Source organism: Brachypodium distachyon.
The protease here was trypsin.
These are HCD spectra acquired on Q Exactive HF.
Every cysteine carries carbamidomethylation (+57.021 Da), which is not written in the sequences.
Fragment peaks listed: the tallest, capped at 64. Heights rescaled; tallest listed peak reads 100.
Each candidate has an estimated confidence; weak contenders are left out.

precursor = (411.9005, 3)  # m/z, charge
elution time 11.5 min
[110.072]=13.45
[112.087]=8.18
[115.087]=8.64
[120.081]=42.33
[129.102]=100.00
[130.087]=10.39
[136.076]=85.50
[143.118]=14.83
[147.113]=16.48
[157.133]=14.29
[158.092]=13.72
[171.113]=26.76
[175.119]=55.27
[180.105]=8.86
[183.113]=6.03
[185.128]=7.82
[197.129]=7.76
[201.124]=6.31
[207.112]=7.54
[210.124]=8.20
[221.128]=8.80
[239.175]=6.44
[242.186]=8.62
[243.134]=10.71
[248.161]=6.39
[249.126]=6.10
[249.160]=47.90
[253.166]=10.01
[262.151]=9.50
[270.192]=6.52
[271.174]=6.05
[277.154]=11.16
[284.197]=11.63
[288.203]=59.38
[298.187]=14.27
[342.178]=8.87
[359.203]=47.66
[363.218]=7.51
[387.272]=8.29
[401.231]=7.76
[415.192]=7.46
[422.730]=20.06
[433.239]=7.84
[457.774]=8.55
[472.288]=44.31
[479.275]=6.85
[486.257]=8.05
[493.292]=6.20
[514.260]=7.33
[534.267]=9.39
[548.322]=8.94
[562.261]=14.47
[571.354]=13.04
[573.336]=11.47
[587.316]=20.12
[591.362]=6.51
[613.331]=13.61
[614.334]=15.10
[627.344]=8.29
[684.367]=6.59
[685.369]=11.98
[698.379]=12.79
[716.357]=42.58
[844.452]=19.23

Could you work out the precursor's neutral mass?
The m/z less the proton mass (1.00728), all multiplied by 3, is 1232.680 Da.

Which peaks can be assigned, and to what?
175.12 → y1
262.15 → y2
359.20 → y3
180.11 → y3^2
472.29 → y4
587.32 → y5
716.36 → y6
844.45 → y7
422.73 → y7^2
479.28 → y8^2
277.15 → b2
158.09 → y1-NH3
342.18 → y3-NH3
249.16 → a2
242.19 → int. LK
486.26 → int. LKED
112.09 → R-NH3 immonium
136.08 → Y immonium

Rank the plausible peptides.
IYLKEDLPSR
How sure: very strong, 99%